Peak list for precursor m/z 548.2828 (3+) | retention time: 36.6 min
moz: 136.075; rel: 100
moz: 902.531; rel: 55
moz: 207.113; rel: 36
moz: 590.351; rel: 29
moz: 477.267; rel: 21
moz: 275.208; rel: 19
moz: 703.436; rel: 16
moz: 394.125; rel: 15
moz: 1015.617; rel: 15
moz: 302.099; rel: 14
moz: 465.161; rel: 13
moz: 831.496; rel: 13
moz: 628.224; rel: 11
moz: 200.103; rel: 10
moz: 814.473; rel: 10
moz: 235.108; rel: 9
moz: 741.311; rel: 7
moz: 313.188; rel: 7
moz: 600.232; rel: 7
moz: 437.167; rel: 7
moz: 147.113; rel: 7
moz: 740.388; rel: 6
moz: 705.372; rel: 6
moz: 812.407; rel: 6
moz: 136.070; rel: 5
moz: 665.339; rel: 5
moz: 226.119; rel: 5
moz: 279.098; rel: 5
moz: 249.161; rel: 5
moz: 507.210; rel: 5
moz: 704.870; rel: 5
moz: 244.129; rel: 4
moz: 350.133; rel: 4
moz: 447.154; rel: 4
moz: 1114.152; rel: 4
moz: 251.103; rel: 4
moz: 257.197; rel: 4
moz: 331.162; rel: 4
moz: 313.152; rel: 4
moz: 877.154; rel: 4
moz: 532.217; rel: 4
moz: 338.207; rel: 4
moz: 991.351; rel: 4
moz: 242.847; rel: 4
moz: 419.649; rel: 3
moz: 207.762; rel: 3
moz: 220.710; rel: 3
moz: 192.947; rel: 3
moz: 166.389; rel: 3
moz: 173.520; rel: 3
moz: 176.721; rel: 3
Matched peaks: 147.113 = y1+ | 275.208 = y2+ | 477.267 = y4+ | 590.351 = y5+ | 703.436 = y6+ | 831.496 = y7+ | 902.531 = y8+ | 1015.617 = y9+ | 704.870 = y12++ | 740.388 = y13++ | 235.108 = b2+ | 350.133 = b3+ | 465.161 = b4+ | 628.224 = b5+ | 741.311 = b6+ | 257.197 = y2-H2O+ | 814.473 = y7-NH3+ | 447.154 = b4-H2O+ | 207.113 = a2+ | 437.167 = a4+ | 600.232 = a5+ | 200.103 = int(AQ) | 244.129 = int(DK) | 251.103 = int(DY-CO) | 279.098 = int(DY) | 302.099 = int(ADD) | 313.152 = int(SDK-H2O) | 313.188 = int(IAQ) | 331.162 = int(SDK) | 394.125 = int(DDY) | 507.210 = int(DDYI) | 136.075 = immonium Y | 705.372 = y12++ isotope
Match: YADDYIAQIISDKK
Confidence: confident
Elemental formula: C74H115N17O25 | Monoisotopic mass: 1641.8250 Da | Precursor mass error: +1.0 ppm | Matched intensity: 87% | Cleavages seen: 12 of 13 | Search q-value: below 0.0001 | Protein: YD repeat protein (Fjoh_0606, A5FMC0) | Protein positions: 748-761 | Order not shown by the fragments: S11-D12

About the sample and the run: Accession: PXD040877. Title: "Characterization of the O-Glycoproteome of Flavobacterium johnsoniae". This one is from Flavobacterium johnsoniae UW101. Proteolytic enzyme: trypsin. These spectra were measured on Orbitrap Fusion Lumos.